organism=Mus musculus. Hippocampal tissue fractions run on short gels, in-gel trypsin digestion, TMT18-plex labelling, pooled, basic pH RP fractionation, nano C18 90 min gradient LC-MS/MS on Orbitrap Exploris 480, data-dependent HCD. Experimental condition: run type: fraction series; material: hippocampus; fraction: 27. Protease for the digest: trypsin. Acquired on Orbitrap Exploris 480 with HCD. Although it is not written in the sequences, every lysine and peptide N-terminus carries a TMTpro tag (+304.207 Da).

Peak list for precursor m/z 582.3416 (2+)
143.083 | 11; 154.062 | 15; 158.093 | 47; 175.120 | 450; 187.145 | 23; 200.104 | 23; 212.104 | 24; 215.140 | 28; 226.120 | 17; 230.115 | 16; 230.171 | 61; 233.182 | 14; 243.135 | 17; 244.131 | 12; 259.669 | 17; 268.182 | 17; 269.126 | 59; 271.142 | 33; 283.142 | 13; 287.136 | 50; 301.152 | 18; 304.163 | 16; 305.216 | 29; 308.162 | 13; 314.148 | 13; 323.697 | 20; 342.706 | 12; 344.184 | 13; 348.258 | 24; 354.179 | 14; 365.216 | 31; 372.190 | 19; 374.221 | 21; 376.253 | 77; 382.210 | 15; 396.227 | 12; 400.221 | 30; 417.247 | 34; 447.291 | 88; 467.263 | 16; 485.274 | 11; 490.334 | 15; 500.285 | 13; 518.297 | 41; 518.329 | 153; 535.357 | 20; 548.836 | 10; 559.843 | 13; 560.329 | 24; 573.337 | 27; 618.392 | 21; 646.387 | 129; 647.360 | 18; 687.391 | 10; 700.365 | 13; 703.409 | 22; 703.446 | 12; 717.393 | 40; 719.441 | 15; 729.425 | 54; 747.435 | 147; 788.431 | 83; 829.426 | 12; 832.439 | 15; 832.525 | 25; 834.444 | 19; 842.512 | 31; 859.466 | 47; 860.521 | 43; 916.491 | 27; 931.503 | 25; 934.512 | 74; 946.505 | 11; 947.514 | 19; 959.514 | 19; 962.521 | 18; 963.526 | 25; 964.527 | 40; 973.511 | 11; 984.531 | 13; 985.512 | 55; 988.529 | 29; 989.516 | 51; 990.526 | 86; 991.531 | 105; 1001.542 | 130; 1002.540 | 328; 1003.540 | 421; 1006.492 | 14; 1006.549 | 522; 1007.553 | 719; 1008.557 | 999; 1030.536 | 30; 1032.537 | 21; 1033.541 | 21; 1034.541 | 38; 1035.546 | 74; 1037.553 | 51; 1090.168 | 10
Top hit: AAAQTLER
Conf.: 99%
Competing matches: none in contention
Theoretical neutral mass: 1162.6631 Da | Share of listed intensity explained: 27% | Source protein: Purine nucleoside phosphorylase (Pnp, P23492) | Location: 266-273 | Protein's organism: Mus musculus | Precursor neutral mass: 1162.669 Da
Fragment annotation: 175.120 (y1) | 518.329 (b3) | 747.435 (b5) | 646.387 (b4) | 447.291 (b2) | 788.431 (y7) | 376.253 (b1) | 729.425 (b5-18) | 287.136 (y2-17) | 158.093 (y1-17) | 860.521 (b6) | 518.297 (y4) | 717.393 (y6) | 417.247 (y3) | 271.142 (int. AAQ) | 842.512 (b6-18) | 400.221 (y3-17) | 305.216 (cleaved tag) | 573.337 (p-18^2) | 832.525 (a6) | 348.258 (a1) | 618.392 (a4) | 372.190 (int. AAQT) | 301.152 (int. AQT) | 304.163 (y2) | 719.441 (a5) | 490.334 (a3) | 700.365 (y6-17) | 344.184 (int. TLE) | 283.142 (int. AQT-18) | 500.285 (y4-18)